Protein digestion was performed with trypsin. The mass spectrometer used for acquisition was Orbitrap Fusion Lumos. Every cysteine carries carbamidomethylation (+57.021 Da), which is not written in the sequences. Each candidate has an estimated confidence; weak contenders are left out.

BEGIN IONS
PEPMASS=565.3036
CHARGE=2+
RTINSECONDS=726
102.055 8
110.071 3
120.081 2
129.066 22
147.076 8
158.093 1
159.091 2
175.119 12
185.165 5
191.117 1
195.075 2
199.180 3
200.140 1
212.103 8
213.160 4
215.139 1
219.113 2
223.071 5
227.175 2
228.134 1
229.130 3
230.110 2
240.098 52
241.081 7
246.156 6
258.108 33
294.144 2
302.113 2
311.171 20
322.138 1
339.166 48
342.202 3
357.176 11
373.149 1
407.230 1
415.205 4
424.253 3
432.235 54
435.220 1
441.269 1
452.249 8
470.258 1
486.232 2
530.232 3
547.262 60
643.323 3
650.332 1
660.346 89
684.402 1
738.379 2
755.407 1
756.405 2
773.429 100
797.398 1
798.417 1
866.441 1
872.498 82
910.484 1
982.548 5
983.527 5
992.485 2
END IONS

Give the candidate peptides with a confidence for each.
EQVLLDWAR
Confidence: 99%

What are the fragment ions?
| m/z | ion |
|---|---|
| 102.06 | a1 |
| 158.09 | y1-NH3 |
| 159.09 | imm W |
| 175.12 | y1 |
| 185.17 | int. VL-CO |
| 199.18 | int. LL-CO |
| 200.14 | int. QV-CO |
| 213.16 | int. VL |
| 227.18 | int. LL |
| 228.13 | int. QV |
| 229.13 | y2-NH3 |
| 230.11 | a2 |
| 240.10 | b2-H2O |
| 241.08 | b2-NH3 |
| 246.16 | y2 |
| 258.11 | b2 |
| 302.11 | int. DW |
| 339.17 | b3-H2O |
| 342.20 | int. LLD |
| 357.18 | b3 |
| 373.15 | int. DWA |
| 415.21 | y3-NH3 |
| 432.24 | y3 |
| 441.27 | int. VLLD |
| 452.25 | b4-H2O |
| 470.26 | b4 |
| 486.23 | int. LDWA |
| 530.23 | y4-NH3 |
| 547.26 | y4 |
| 643.32 | y5-NH3 |
| 660.35 | y5 |
| 756.41 | y6-NH3 |
| 773.43 | y6 |
| 866.44 | b7-H2O |
| 872.50 | y7 |
| 982.55 | y8-H2O |
| 983.53 | y8-NH3 |

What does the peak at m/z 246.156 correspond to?
You are looking at y2 at m/z 246.156, which corresponds to the last 2 residues (AR), charge 1+.

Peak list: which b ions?
b2, b3 and b4.

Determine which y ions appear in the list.
y1, y2, y3, y4, y5, y6 and y7.